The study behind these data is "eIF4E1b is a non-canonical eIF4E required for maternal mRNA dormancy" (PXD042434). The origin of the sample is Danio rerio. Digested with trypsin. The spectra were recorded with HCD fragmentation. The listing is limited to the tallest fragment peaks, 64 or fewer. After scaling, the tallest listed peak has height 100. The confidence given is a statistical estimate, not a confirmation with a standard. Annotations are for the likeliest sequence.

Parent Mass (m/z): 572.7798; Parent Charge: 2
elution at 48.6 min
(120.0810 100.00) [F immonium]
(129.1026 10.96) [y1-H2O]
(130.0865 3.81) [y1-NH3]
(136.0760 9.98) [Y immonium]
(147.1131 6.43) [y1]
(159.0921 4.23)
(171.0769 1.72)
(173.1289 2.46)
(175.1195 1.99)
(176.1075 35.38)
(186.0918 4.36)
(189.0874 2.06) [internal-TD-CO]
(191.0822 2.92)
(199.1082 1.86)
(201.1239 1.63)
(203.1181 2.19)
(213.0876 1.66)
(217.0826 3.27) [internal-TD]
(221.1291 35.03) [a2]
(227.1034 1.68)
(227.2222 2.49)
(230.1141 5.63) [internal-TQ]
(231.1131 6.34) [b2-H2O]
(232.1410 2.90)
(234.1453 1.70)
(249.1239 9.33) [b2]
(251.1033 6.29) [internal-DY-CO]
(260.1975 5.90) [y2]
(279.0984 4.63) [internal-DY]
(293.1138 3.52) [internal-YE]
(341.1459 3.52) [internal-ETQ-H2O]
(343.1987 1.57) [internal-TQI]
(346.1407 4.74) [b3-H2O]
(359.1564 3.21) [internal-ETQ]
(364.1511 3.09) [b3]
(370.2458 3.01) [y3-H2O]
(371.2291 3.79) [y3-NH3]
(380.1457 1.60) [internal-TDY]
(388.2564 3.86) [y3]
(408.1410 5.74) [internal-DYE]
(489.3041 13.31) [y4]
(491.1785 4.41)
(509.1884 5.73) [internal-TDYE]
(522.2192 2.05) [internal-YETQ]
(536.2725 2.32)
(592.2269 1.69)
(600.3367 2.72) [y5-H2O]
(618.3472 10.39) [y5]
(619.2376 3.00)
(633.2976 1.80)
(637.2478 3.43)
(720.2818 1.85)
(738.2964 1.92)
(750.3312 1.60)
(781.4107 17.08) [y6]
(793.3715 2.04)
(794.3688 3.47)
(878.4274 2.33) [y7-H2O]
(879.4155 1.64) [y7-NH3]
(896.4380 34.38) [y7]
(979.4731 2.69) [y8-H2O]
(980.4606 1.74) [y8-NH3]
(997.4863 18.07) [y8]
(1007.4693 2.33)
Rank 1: FTDYETQIK [99%]
Mods: none | Formula: C52H77N11O18 | Explained intensity: 78% | Bond coverage: 8 of 8 | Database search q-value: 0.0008 | Protein: TAR DNA binding protein, like isoform X1 (tardbpa, A0AC58IJ45) | Protein positions: 153-161 | Protein's organism: Danio rerio | Observed mass: 1143.545 Da | Order taken from the database: none